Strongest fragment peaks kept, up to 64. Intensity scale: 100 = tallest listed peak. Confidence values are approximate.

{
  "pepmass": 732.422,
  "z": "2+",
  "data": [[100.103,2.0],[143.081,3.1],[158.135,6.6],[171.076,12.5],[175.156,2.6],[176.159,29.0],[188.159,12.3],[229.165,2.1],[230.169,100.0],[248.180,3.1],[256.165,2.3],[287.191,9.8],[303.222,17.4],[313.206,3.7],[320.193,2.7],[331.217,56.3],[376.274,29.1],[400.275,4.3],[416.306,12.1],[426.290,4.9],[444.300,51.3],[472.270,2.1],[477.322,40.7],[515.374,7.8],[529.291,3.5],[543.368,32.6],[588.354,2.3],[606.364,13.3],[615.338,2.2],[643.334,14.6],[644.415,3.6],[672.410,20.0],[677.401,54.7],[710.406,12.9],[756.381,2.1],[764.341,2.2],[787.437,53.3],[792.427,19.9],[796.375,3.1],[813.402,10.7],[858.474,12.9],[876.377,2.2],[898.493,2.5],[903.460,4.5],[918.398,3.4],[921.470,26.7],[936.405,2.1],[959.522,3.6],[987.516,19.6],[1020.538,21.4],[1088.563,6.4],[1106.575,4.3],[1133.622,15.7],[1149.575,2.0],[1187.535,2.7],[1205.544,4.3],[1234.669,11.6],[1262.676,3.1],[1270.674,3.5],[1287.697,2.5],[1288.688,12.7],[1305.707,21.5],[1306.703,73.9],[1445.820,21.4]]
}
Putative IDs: {"[TMT6plex]-TLVEDAETK[TMT6plex]": "99%"}
Modified residues: a TMT 6/10/11-plex tag on the N-terminus and a TMT 6/10/11-plex tag on K9 | Molecular formula: C58[13C]8H112N12[15N]2O22 | Intensity explained: 66% | Taxon: Nematostella vectensis | Residues whose order the peaks leave open: none
Fragment annotation:
230.169  intact tag
331.217  b1
677.401  y4
787.437  b5
444.300  b2
477.322  y2
543.368  b3
376.274  y1
921.470  y6
1020.538  y7
672.410  b4
792.427  y5
987.516  b7
303.222  a1
1133.622  y8
606.364  y3
858.474  b6
416.306  a2
515.374  a3
1088.563  b8
426.290  b2-H2O
903.460  y6-H2O
644.415  a4
959.522  a7
588.354  y3-H2O

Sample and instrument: The sample was prepared from Nematostella vectensis. Experimental condition: material: decellularized mesoglea (extracellular matrix). The proteins underwent trypsin digestion. Mass spectrometer used: Q Exactive.